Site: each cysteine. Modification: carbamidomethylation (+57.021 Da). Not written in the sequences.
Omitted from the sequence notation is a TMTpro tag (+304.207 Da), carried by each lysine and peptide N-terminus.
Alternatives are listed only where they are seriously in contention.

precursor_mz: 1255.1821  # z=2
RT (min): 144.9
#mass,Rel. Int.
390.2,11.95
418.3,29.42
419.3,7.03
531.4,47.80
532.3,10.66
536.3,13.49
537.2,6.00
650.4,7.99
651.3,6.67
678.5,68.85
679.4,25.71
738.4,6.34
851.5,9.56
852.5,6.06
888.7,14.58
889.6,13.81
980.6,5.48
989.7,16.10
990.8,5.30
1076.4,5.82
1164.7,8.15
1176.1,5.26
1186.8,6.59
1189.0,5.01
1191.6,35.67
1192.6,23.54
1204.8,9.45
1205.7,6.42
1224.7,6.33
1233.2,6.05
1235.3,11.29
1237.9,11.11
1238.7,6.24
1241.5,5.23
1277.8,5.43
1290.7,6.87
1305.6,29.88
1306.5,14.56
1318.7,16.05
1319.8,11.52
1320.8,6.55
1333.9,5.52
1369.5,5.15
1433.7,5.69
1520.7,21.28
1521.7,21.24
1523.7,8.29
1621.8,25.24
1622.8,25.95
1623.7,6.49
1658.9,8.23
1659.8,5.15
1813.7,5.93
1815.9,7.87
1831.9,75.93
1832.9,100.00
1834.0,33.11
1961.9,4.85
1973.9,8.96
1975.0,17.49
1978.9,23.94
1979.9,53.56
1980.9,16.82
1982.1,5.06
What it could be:
  LIFPITSQNPNELSDFTLR (confidence 99%)
PTMs: only the fixed ones
Chemical formula: C108[13C]7H182N26[15N]2O34
Monoisotopic mass: 2508.3549 Da
Precursor mass error: -2.1 ppm
Backbone bonds with an ion: 13 of 18
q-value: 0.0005
Protein: SH3 domain-binding protein 4 (SH3BP4, Q9P0V3)
Species: Homo sapiens
Observed mass: 2508.350 Da
Ions assigned: y16 13C = 1832.9, y16 = 1831.9, b3 = 678.5, b2 = 531.4, y10 = 1191.6, y11 = 1305.6, b1 = 418.3, y14 13C = 1622.8, b3 13C = 679.4, y14 = 1621.8, y17 = 1978.9, y10 13C = 1192.6, y13 = 1520.7, y13 13C = 1521.7, b6 = 989.7, b9 = 1318.7, b5 = 888.7, y11 13C = 1306.5, y4 = 536.3, a1 = 390.2, b9 13C = 1319.8, b2 13C = 532.3, y7 = 851.5, b8 = 1204.8, b12 = 1658.9, a3 = 650.4, b1 13C = 419.3, a9 = 1290.7, y5 = 651.3, b8-H2O = 1186.8, b8 13C = 1205.7, y6 = 738.4, y7 13C = 852.5, y4 13C = 537.2, y9-H2O = 1076.4, y12 = 1433.7, y8 = 980.6, b6 13C = 990.8, b12 13C = 1659.8, y17-NH3 = 1961.9

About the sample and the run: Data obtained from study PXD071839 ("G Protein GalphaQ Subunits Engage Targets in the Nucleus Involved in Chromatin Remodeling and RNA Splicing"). The sample was prepared from Homo sapiens. Proximity labeling screen to identify signaling partners of the G protein alpha subunit Galphaq in HEK293A cells using TurboID fused to wild-type or constitutively active (Q209L) Galphaq, with a plasma membrane-targeted TurboID-CaaX as a non-specific control, each in triplicate. Biotinylated proteins were captured by streptavidin and quantified by TMT10plex multiplexed LC-MS/MS. The sample: strain: HEK293A; material: cells; extract: streptavidin pulldown of biotinylated proteins; multiplexed conditions: Galphaq(Q209L)-TurboID, Galphaq(wild type)-TurboID, TurboID-CaaX control. Proteins were digested with trypsin. Spectra from Orbitrap Fusion, fragmentation method CID. Fragment tolerance: 0.5 m/z.